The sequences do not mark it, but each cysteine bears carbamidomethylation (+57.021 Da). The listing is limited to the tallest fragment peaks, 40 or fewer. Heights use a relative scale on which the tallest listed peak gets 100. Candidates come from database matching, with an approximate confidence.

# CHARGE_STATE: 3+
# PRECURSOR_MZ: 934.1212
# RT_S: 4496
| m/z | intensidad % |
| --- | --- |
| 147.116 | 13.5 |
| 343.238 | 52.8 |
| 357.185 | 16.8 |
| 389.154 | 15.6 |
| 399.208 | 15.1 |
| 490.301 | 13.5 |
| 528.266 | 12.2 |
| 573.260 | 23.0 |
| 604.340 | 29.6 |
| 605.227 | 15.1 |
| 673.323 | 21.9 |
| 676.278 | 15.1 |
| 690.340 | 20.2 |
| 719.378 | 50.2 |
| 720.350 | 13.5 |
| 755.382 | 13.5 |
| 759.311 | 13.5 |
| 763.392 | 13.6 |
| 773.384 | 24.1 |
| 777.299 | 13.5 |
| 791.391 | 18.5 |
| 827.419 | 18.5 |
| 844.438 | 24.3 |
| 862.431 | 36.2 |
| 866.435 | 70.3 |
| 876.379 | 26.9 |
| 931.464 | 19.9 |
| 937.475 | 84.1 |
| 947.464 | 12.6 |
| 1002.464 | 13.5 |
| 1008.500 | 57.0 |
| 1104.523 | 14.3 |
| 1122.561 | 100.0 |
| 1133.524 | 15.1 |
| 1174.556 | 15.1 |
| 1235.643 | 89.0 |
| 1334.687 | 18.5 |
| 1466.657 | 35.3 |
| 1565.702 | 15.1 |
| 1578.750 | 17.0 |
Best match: QDLSFVTASCLDEVLNAAFDGGFPVK (confidence 99%)
Modified residues: only the fixed ones; Residues the ladder does not order: Q1-L3, S4-V6, S9-L11, D12-E13, P24-V25
Assigned peaks: 147.12 -> y(1), 343.24 -> y(3), 490.30 -> y(4), 604.34 -> y(6), 719.38 -> y(7), 866.44 -> y(8), 937.48 -> y(9), 1008.50 -> y(10), 1122.56 -> y(11), 1235.64 -> y(12), 1334.69 -> y(13), 1578.75 -> y(15), 357.19 -> b(3), 690.34 -> b(6), 791.39 -> b(7), 862.43 -> b(8), 1466.66 -> b(13), 1565.70 -> b(14), 1104.52 -> y(11)-H2O, 573.26 -> b(5)-H2O, 673.32 -> b(6)-NH3, 773.38 -> b(7)-H2O, 844.44 -> b(8)-H2O, 931.46 -> b(9)-H2O, 763.39 -> a(7), 389.15 -> internal CLD

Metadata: The digestion used trypsin.